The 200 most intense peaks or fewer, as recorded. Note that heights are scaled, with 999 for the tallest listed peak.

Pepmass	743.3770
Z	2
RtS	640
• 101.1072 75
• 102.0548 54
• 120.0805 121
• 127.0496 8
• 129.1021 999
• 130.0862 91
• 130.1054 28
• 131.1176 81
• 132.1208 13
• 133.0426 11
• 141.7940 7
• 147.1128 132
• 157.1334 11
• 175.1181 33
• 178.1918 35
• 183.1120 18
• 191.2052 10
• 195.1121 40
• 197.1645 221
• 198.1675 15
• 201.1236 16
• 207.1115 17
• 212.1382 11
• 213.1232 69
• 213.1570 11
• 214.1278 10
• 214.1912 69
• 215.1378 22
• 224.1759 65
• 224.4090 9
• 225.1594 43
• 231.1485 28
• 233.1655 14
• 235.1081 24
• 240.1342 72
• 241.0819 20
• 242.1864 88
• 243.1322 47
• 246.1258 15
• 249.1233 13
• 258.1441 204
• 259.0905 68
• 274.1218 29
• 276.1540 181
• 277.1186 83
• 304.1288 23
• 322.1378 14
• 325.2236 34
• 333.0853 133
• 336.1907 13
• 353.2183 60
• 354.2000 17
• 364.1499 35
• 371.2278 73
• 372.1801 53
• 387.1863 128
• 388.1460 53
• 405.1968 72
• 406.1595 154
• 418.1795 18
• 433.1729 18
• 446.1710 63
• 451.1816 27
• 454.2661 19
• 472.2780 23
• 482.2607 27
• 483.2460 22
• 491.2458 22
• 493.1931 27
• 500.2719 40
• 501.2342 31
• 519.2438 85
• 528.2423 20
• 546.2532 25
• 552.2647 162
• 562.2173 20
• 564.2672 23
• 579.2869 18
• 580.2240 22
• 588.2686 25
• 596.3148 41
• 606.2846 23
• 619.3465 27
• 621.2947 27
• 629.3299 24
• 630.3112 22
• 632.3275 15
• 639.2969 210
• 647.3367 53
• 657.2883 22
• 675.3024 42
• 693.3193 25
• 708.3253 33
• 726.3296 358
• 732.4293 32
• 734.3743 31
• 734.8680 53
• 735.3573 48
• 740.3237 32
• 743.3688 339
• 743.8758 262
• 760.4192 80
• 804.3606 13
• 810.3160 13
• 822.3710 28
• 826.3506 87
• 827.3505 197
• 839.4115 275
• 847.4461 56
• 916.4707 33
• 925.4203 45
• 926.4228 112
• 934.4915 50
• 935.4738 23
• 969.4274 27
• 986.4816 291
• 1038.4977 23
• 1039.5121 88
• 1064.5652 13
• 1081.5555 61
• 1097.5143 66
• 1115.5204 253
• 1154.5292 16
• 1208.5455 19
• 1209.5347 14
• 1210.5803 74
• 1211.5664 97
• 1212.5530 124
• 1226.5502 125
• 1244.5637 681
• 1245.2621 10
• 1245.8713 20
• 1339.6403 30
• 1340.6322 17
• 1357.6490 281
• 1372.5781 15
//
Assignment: KIEEFLSSFEEK (prob. 99%)
Mods: none
Chemical formula: C68H104N14O23
Calculated mass: 1484.7399 Da
Mass error: -0.3 ppm
Intensity explained: 68%
Bonds covered: 11 of 11
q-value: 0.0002
Measured neutral mass: 1484.739 Da
Stretches of unproven order: none
Matched peaks: y1 = 147.1128, y2 = 276.1540, y3 = 405.1968, y4 = 552.2647, y5 = 639.2969, y6 = 726.3296, y7 = 839.4115, y8 = 986.4816, y9 = 1115.5204, y10 = 1244.5637, y11 = 1357.6490, b2 = 242.1864, b3 = 371.2278, b4 = 500.2719, b5 = 647.3367, b6 = 760.4192, b7 = 847.4461, b8 = 934.4915, b9 = 1081.5555, b10 = 1210.5803, b11 = 1339.6403, y1-H2O = 129.1021, y1-NH3 = 130.0862, y2-H2O = 258.1441, y3-H2O = 387.1863, y6-H2O = 708.3253, y9-H2O = 1097.5143, y10-H2O = 1226.5502, b2-H2O = 224.1759, b2-NH3 = 225.1594, b3-H2O = 353.2183, b3-NH3 = 354.2000, b4-H2O = 482.2607, b4-NH3 = 483.2460, b5-H2O = 629.3299, b5-NH3 = 630.3112, b8-H2O = 916.4707, a1 = 101.1072, a2 = 214.1912, a4 = 472.2780, a5 = 619.3465, a6 = 732.4293, p-H2O++ = 734.3743, p-NH3++ = 734.8680, int. LS-H2O = 183.1120, int. LS = 201.1236, int. SF-CO = 207.1115, int. IE-CO = 215.1378, int. SF = 235.1081, int. EE-H2O = 241.0819, int. IE = 243.1322, int. EF-CO = 249.1233, int. EE = 259.0905, int. EF = 277.1186, int. SSF-H2O = 304.1288, int. SSF = 322.1378, int. SFE = 364.1499, int. EEF-H2O = 388.1460, int. EEF = 406.1595, int. SSFE = 451.1816, int. SFEE = 493.1931, int. IEEF = 519.2438, E immonium = 102.0548, F immonium = 120.0805, y1-H2O M+1 = 130.1054, b11 M+1 = 1340.6322

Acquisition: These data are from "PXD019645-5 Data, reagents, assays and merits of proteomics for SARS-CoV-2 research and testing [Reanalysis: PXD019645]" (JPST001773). The proteins had been digested by trypsin. The peptides were measured on Orbitrap Fusion Lumos.